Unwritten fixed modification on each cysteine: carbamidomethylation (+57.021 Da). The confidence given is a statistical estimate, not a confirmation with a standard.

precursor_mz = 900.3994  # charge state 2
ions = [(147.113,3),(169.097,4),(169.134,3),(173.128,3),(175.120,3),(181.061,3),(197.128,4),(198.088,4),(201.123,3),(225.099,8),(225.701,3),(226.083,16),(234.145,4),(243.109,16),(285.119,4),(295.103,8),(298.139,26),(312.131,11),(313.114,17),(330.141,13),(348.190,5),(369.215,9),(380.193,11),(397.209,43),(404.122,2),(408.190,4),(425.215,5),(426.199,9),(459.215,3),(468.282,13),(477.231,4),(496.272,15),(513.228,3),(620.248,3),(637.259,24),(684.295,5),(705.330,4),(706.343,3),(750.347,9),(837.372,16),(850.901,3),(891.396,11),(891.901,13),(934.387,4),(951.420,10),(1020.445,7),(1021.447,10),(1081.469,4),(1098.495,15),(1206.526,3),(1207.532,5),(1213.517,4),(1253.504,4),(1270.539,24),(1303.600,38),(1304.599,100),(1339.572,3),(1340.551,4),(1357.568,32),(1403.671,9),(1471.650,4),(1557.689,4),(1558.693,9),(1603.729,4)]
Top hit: QNSLSGDFNSLCENSK 0.99
PTMs: only the fixed ones; Molecular formula: C72H114N22O30S; Monoisotopic mass: 1798.7792 Da; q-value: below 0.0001; Source protein: Long-chain-fatty-acid--CoA ligase (A0A3Q7IF77); Taxon: Solanum lycopersicum; Measured neutral mass: 1798.784 Da
Labelled peaks:
y1 147.113
y2 234.145
y3 348.190
y4 477.231
y5 637.259
y6 750.347
y7 837.372
y8 951.420
y9 1098.495
y10 1213.517
y11 1270.539
y12 1357.568
y14 1557.689
b2 243.109
b3 330.141
y4-18 459.215
y8-17 934.387
y9-17 1081.469
y11-17 1253.504
y12-18 1339.572
y12-17 1340.551
b2-18 225.099
b2-17 226.083
b3-18 312.131
b3-17 313.114
b4-18 425.215
b4-17 426.199
b5-17 513.228
b7-18 684.295
parent-18^2 891.396
internal SL-28 173.128
internal SL 201.123
internal CEN 404.122
parent-18^2 iso1 891.901

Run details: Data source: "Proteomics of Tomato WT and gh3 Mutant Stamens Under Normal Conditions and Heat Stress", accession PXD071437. Taxon: Solanum lycopersicum. The sample: strain: Micro-Tom; material: stamens from 10 mm floral buds. Digestion: trypsin. Run on Q Exactive.